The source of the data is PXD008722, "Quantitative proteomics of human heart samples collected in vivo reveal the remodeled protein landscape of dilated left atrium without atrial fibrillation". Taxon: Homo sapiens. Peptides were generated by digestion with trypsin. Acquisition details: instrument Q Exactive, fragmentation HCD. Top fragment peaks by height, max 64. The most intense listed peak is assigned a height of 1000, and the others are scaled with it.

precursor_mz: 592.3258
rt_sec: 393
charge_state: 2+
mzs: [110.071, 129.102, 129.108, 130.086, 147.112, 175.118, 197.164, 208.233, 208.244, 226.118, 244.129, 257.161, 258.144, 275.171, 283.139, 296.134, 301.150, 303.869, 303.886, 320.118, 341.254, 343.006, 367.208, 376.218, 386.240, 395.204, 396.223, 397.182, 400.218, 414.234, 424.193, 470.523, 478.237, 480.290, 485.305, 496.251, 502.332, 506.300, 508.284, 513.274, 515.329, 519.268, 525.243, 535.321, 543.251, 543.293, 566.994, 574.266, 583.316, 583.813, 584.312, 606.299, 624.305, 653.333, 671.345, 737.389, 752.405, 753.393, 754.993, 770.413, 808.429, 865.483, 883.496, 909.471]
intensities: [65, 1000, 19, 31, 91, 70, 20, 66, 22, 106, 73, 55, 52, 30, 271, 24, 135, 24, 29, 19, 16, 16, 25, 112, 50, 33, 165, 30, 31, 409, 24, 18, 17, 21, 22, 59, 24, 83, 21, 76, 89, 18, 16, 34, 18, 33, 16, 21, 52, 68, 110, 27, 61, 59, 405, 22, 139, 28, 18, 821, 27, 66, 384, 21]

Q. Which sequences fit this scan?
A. GDKIVSAHTQK
Probability: 99%

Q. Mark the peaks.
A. 147.112 = y1 | 275.171 = y2 | 376.218 = y3 | 513.274 = y4 | 584.312 = y5 | 671.345 = y6 | 770.413 = y7 | 883.496 = y8 | 506.300 = y9 2+ | 301.150 = b3 | 414.234 = b4 | 808.429 = b8 | 909.471 = b9 | 519.268 = b10 2+ | 129.102 = y1-H2O | 130.086 = y1-NH3 | 257.161 = y2-H2O | 258.144 = y2-NH3 | 496.251 = y4-NH3 | 653.333 = y6-H2O | 752.405 = y7-H2O | 753.393 = y7-NH3 | 865.483 = y8-H2O | 283.139 = b3-H2O | 396.223 = b4-H2O | 386.240 = a4 | 583.316 = p-H2O 2+ | 583.813 = p-NH3 2+ | 244.129 = internal-DK | 296.134 = internal-SAH | 341.254 = internal-KIV | 395.204 = internal-VSAH | 397.182 = internal-SAHT | 110.071 = immonium H

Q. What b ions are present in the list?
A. b3, b4, b8, b9 and b10.